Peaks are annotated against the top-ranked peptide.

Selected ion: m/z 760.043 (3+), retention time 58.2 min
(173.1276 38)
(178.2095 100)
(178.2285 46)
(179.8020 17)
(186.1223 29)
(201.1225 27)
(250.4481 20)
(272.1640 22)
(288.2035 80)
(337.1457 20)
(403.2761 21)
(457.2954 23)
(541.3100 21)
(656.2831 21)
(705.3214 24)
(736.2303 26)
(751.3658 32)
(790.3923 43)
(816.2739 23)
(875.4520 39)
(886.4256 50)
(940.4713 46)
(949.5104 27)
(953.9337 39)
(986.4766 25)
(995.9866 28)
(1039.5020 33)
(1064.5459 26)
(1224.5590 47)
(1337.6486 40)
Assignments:
* 186.1223 = y2-H2O
* 457.2954 = y4
* 790.3923 = y12^2
* 875.4520 = y14^2
* 949.5104 = y8
* 1039.5020 = y17^2
* 1064.5459 = y9
* 1224.5590 = y10
* 1337.6486 = y11
Peptide call: EAAQEAVK(gg)LC(cam)DSYEIRPGK (highly likely)
Elemental formula: C96H156N28O34S
Protein match: Heterogeneous nuclear ribonucleoprotein R (HNRNPR, O43390)
Precursor neutral mass: 2277.107 Da

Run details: Species of origin: Homo sapiens. Experimental condition: strain: HEK293T; material: cells; genotype: mysterin RZ finger mutant (H4509A) overexpression; extract: K-ε-GG ubiquitin remnant peptide enrichment. Proteins were subjected to digestion with trypsin. Acquisition: HCD on Orbitrap Fusion Lumos.